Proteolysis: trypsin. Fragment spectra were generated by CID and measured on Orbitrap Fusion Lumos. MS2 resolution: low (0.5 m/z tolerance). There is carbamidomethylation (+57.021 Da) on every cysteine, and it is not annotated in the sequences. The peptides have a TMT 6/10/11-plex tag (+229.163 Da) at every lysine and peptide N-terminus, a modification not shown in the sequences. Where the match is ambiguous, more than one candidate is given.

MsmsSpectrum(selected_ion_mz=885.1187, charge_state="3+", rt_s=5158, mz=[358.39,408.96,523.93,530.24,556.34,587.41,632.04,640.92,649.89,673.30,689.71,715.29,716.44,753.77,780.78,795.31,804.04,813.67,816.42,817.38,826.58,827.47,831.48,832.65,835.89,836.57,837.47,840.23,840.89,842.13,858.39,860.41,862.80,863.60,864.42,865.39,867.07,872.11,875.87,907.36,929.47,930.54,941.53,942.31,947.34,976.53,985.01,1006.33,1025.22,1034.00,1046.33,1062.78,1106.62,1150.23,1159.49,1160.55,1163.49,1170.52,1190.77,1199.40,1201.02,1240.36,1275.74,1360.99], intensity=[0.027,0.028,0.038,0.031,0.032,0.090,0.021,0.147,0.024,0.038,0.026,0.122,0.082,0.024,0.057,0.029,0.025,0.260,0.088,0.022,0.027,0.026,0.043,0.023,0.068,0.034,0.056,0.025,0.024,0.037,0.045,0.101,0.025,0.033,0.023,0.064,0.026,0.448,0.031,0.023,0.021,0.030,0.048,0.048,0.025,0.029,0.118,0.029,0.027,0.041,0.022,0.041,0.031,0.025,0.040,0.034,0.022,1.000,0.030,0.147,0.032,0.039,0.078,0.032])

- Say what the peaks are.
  [(587.41, "y4"), (640.92, "y10-H3PO4^2"), (804.04, "y12^2"), (813.67, "y6"), (837.47, "b13^2"), (842.13, "y14-H3PO4^2"), (872.11, "b14-H3PO4^2"), (985.01, "b16-H3PO4^2"), (1034.00, "b16^2"), (1106.62, "y19-H3PO4^2"), (1275.74, "b10")]

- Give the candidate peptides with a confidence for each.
  NSLESISSIDRELS(+79.97)PEGPGK
How sure: very high, 99%